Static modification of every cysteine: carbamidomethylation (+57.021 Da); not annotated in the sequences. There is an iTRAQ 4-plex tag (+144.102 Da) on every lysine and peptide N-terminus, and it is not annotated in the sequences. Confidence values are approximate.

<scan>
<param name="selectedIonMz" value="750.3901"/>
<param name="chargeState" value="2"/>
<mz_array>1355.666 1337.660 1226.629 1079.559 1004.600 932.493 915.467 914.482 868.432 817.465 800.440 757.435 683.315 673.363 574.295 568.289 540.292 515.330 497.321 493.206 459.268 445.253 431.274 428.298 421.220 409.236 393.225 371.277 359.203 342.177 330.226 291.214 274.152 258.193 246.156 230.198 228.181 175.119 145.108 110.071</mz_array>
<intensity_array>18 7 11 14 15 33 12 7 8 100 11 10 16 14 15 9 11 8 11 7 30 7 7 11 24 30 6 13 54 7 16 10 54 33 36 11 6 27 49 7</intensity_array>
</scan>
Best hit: EFFN[Deamidated]GKEPSR
Match probability: 99%
PTMs: deamidation on N4
Calculated mass: 1498.7660 Da
Error: -0.2 ppm
Bonds covered: 6 of 9
Protein: Endoplasmic reticulum chaperone BiP (Hspa5, P20029)
Observed mass: 1498.766 Da
Peak annotations: 145.108 = cleaved tag, 175.119 = y1, 246.156 = a1, 274.152 = b1, 330.226 = GK internal, 342.177 = y3-NH3, 359.203 = y3, 393.225 = a2, 409.236 = y6(2+), 421.220 = b2, 445.253 = N[Deamidated]GK internal, 459.268 = GKE internal, 568.289 = b3, 574.295 = N[Deamidated]GKE internal, 683.315 = b4, 800.440 = y6-NH3, 817.465 = y6, 914.482 = y7-H2O, 915.467 = y7-NH3, 932.493 = y7, 1079.559 = y8, 1226.629 = y9

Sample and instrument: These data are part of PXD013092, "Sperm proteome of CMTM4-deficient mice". The sample under study is from Mus musculus. The protease used was trypsin. Instrument = Q Exactive.